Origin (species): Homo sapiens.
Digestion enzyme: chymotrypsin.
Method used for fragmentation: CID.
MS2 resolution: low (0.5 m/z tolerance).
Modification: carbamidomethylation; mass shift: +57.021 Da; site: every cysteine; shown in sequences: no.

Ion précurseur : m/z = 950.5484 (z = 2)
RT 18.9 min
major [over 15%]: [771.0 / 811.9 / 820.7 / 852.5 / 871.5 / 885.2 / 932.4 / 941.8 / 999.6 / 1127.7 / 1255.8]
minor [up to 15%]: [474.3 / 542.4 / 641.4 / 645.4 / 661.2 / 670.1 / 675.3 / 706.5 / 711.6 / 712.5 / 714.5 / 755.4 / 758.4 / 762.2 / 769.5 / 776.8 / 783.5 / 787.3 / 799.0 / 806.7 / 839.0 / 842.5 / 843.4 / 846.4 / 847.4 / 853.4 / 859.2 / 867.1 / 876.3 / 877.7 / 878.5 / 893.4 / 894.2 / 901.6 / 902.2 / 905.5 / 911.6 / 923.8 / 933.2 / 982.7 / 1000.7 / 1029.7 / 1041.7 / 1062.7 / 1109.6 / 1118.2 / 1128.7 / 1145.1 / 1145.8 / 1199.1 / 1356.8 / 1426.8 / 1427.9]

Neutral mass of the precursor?
1899.082 Da, which is the difference m/z − 1.00728 multiplied by 2.

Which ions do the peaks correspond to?
645.4 y6, 901.6 y8 +KQ, 1029.7 y9 +K, 842.5 y14^2, 474.3 b4, 758.4 b6 +RQ, 871.5 b7 +I, 999.6 b8 +K, 1127.7 b9 +K, 1255.8 b10 +Q, 1356.8 b11 +T, 1427.9 b12 +A, 771.0 b13^2 +L, 820.7 b14^2 +V, 885.2 b15^2 +E, 769.5 y13-18^2, 762.2 b13-18^2, 941.8 precursor-18^2, 1000.7 b8 M+1, 1128.7 b9 M+1

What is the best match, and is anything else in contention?
SEKERQIKKQTALVEL (0.99)

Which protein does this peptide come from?
Albumin (ALB, P02768), residues 541 to 556.

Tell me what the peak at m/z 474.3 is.
What appears at m/z 474.3 is b4, namely the first 4 residues (SEKE), charge 1+.

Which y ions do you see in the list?
y6, y8, y9 and y14.